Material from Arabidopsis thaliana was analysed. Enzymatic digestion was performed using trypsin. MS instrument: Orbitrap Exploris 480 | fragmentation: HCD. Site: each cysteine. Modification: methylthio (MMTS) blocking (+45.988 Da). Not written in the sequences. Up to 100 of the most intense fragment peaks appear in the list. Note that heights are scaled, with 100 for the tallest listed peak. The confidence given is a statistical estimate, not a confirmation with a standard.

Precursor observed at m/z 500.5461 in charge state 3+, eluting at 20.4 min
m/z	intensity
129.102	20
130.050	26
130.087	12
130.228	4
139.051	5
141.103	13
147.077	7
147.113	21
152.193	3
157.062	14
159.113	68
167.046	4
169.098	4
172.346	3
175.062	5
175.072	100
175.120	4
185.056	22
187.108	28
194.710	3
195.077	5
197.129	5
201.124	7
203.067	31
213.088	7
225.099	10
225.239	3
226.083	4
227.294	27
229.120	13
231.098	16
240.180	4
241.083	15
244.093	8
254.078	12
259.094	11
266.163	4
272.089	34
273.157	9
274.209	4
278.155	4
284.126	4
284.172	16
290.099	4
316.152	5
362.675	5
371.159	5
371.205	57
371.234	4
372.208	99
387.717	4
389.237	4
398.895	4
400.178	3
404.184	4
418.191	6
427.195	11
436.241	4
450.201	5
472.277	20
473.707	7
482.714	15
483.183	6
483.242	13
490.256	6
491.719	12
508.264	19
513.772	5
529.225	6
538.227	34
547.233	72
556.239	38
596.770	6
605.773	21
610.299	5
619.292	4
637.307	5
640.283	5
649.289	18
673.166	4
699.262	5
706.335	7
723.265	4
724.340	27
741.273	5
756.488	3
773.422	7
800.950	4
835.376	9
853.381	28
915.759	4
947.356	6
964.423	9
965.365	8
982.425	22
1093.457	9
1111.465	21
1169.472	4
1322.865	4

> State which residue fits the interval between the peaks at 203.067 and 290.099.
Between the peaks lies a gap of 87.032, matching serine (S), for which the residue mass is 87.032.

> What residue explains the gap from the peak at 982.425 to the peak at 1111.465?
The residue mass of glutamate (E) is 129.043, which matches the gap of 129.040.

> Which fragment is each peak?
ion	m/z
y1	147.113
y2	284.172
y3	371.205
y4	508.264
y5	637.307
y6	724.340
y6++	362.675
y7	853.381
y7++	427.195
y8	982.425
y8++	491.719
y9	1111.465
y9++	556.239
y10++	605.773
y10+++	404.184
y11++	649.289
b2	203.067
b3	290.099
y1-H2O	129.102
y1-NH3	130.087
y2-H2O	266.163
y4-H2O	490.256
y5-H2O	619.292
y6-H2O	706.335
y7-H2O	835.376
y7-H2O++	418.191
y8-H2O	964.423
y8-H2O++	482.714
y9-H2O	1093.457
y9-H2O++	547.233
y10-H2O++	596.770
y11-H2O++	640.283
b2-H2O	185.056
b3-H2O	272.089
b4-H2O	371.159
a2	175.072
internal-SV-CO	159.113
internal-SV-H2O	169.098
internal-SV	187.108
internal-VE-CO	201.124
internal-HS	225.099
internal-VE	229.120
internal-EE-CO	231.098
internal-EE-H2O	241.083
internal-EE	259.094
internal-SVE	316.152
internal-ESEH	483.183

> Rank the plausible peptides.
  DSSVEEESEHSHK	99%